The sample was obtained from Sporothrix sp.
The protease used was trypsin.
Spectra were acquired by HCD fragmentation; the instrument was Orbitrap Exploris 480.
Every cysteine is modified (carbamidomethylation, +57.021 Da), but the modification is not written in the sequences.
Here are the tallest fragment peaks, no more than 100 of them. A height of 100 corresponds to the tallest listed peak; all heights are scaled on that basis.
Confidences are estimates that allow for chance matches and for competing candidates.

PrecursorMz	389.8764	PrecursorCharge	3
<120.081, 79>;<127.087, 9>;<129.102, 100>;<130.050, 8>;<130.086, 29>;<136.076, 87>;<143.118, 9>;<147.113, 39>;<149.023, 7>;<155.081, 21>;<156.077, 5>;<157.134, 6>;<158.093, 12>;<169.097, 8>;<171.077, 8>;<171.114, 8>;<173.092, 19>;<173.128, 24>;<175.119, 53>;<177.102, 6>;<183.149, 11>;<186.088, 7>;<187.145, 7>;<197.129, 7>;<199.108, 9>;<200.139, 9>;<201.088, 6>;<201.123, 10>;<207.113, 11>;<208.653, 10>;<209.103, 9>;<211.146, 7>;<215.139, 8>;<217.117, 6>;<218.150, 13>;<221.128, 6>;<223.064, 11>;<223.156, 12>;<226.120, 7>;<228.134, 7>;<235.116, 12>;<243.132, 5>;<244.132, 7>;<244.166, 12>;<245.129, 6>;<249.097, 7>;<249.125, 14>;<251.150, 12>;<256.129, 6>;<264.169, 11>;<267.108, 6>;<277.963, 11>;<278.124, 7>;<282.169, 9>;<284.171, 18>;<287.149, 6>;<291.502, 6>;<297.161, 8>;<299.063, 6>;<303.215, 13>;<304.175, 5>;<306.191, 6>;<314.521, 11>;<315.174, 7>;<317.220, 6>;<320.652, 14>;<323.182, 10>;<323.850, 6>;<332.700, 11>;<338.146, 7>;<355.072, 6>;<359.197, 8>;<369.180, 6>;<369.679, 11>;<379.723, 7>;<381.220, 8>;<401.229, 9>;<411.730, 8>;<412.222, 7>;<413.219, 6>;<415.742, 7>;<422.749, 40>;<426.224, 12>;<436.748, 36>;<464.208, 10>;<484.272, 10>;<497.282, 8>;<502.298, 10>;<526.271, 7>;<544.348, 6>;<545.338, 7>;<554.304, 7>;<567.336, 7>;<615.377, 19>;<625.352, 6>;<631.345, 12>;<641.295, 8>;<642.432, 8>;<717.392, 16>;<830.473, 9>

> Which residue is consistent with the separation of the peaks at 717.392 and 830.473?
Subtraction gives 113.081, which matches the residue mass of leucine or isoleucine (L/I) (113.084).

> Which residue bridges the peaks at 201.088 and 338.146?
A gap of 137.058 fits histidine (H), residue mass 137.059.

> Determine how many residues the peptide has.
10 residues.

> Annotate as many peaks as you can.
y1 at 175.119 | y2 at 303.215 | y3²⁺ at 208.653 | y4 at 545.338 | y6 at 717.392 | y6²⁺ at 359.197 | y7 at 830.473 | y7²⁺ at 415.742 | y8²⁺ at 484.272 | y8³⁺ at 323.182 | b2 at 201.088 | b3 at 338.146 | b4²⁺ at 226.120 | y1-NH3 at 158.093 | y3-NH3²⁺ at 200.139 | y4-H2O²⁺ at 264.169 | b4-H2O²⁺ at 217.117 | a2 at 173.092

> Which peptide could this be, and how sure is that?
AEHLGDELKR (prob. 99%)